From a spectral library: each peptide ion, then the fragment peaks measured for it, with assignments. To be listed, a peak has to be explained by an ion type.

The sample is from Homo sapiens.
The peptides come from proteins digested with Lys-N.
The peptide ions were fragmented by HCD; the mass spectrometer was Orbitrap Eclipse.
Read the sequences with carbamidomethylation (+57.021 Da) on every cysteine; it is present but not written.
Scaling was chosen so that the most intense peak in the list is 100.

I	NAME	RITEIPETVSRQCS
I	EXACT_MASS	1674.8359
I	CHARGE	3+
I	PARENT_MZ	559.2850
Peak|ProductMz|Relative %|Annotation
1|227.102|24|PE internal
2|500.283|85|b4
3|523.238|23|y9-H2O^2
4|585.368|26|a5
5|613.364|100|b5
6|637.271|47|y5
7|641.862|13|b11^2
8|736.336|24|y6
9|837.385|45|y7
10|839.466|26|b7
11|922.502|12|b8-H2O
12|948.435|13|y8-H2O
13|966.424|23|y8
14|1063.474|12|y9
How sure: very high, 99%